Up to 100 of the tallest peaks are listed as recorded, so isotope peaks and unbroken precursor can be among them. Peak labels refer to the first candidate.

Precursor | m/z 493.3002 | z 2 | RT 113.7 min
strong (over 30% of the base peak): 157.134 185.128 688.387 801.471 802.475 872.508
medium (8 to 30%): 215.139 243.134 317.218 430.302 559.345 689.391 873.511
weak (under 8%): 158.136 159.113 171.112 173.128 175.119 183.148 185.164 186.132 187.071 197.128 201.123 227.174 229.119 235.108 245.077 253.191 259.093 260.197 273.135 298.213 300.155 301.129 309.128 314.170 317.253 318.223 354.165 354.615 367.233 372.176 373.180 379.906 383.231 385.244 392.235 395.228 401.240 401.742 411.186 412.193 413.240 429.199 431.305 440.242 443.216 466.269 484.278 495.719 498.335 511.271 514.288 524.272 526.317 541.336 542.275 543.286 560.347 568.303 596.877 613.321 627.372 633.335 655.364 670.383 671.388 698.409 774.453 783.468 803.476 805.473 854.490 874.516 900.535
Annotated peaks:
- a2, 157.134
- a2 M+1, 158.136
- internal LG, 171.112
- b2, 185.128
- b2 M+1, 186.132
- internal LE-CO, 215.139
- internal LE, 243.134
- internal EE, 259.093
- y2, 260.197
- b3, 298.213
- internal ELG, 300.155
- internal ALE, 314.170
- y3, 317.218
- y3 M+1, 318.223
- internal LEE-H2O, 354.165
- internal LEE, 372.176
- internal LEE M+1, 373.180
- y7-H2O(2+), 392.235
- y7(2+), 401.240
- y7(2+) M+1, 401.742
- internal ELGL, 413.240
- internal EELG, 429.199
- y4, 430.302
- y4 M+1, 431.305
- internal ALEE, 443.216
- y5-H2O, 541.336
- y5, 559.345
- y5 M+1, 560.347
- y6-H2O, 670.383
- y6-H2O M+1, 671.388
- y6, 688.387
- y6 M+1, 689.391
- y7-H2O, 783.468
- y7, 801.471
- y7 M+1, 802.475
- y7 M+2, 803.476
- y8-H2O, 854.490
- y8, 872.508
- y8 M+1, 873.511
- y8 M+2, 874.516
Best match: LALEELGLK (very high, 99%)
Theoretical neutral mass: 984.5855 Da; Mass error: +0.3 ppm; Intensity explained: 88%; Bond coverage: 7 of 8; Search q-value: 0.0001; Taxon: Aquifex aeolicus; Neutral mass: 984.586 Da

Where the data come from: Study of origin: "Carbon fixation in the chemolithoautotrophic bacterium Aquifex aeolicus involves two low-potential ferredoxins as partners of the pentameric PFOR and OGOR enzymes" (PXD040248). The sample material stems from Aquifex aeolicus. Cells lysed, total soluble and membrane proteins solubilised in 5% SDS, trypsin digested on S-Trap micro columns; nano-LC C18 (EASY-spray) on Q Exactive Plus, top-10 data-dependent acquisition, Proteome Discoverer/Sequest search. Recorded for this sample: strain: VF5; material: cells; medium: SME mineral medium with thiosulfate under H2/CO2; time: late exponential phase; extract: total protein extract (5% SDS), S-Trap digestion. The peptides come from proteins digested with trypsin. Method used for fragmentation: HCD.